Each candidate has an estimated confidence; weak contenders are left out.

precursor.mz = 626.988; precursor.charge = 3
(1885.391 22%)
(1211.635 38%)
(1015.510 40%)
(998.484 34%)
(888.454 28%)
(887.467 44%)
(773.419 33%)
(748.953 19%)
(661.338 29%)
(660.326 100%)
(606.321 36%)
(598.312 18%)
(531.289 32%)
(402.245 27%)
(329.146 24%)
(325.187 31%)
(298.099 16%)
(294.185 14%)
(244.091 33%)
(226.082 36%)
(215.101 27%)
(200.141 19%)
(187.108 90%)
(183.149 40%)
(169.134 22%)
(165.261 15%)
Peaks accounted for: a2 (187.108) | b2 (215.101) | int. NE-H2O (226.082) | int. NE (244.091) | int. PVQ (325.187) | b3 (329.146) | y3 (402.245) | y4 (531.289) | y10(2+) (606.321) | y5 (660.326) | y6 (773.419) | y7 (887.467) | y8-NH3 (998.484) | y8 (1015.510) | y10 (1211.635)
Peptide: DVNEPLPVQNIEEINR
Certainty: 0.99
Not ruled out: -
Chemical formula: C80H131N23O29
Theoretical neutral mass: 1877.9483 Da
Explained intensity: 72%
Backbone bonds with an ion: 9 of 15
Protein match: Vitellogenin (RvY_01073-1, A0A1D1UL42)

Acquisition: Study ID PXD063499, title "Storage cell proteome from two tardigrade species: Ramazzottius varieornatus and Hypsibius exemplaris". The study covers Ramazzottius varieornatus and Hypsibius exemplaris. Sample conditions: material: storage cells; treatment: starved 48 h. enzyme=trypsin. The fragmentation method was HCD, and the measurements were made on Orbitrap Exploris 480.